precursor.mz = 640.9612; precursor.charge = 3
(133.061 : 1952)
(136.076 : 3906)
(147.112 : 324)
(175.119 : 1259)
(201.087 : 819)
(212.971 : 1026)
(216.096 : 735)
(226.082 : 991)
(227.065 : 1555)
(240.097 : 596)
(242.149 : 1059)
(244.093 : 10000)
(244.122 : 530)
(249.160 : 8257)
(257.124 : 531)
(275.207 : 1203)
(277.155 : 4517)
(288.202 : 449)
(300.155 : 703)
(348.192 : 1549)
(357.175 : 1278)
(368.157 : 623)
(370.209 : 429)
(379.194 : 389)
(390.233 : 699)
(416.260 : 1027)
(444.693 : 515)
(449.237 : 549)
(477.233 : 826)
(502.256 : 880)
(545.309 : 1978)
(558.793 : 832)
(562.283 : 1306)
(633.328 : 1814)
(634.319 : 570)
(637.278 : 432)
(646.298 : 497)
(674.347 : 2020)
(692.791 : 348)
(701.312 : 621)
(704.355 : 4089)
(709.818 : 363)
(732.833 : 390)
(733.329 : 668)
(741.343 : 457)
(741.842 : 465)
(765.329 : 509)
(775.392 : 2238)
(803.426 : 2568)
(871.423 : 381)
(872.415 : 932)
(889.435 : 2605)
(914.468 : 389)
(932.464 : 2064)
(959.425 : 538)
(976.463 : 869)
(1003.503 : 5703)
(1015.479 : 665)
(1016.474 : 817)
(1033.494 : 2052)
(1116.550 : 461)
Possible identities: {"DQIQQQM[Oxidation]GSNTEEQIR": "99%"}
Modified residues: oxidation on M7 | Molecular formula: C75H125N25O32S | Calculated mass: 1919.8643 Da | Mass error: -1.3 ppm | Explained intensity: 38% | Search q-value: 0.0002 | Protein's organism: Bos taurus | Termini: one end was not made by the enzyme | Order taken from the database: D1-Q2
Peak identities:
ion	m/z
b(2)	244.09
y(7)	889.44
y(6)	775.39
y(9)	1033.49
y(5)	674.35
y(4)	545.31
b(2)-NH3	227.07
b(3)	357.18
y(1)	175.12
y(3)	416.26
b(2)-H2O	226.08
y(7)-NH3	872.42
y(8)	976.46
y(9)-NH3	1016.47
a(2)	216.10
y(9)-H2O	1015.48
y(8)-NH3	959.43
b(6)	741.34
y(2)	288.20
internal QIQ	370.21
y(6)-H2O++	379.19
y(7)-H2O	871.42
y(12)-H2O++	709.82

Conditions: The sample originates from Bos taurus. Kidney cortex and medulla powder was lysed, separated by SDS-PAGE, and each lane cut into 10 slices for in-gel trypsin digestion. Peptides were run on EASY-nLC 1200 C18 nanoLC with a Q Exactive HF Orbitrap; slice data merged per animal. Conditions of this sample: strain: German Holstein; material: kidney cortex and medulla; medium: total mixed ration, 15% crude protein. For digestion, trypsin was used. Analysis was carried out on Q Exactive HF.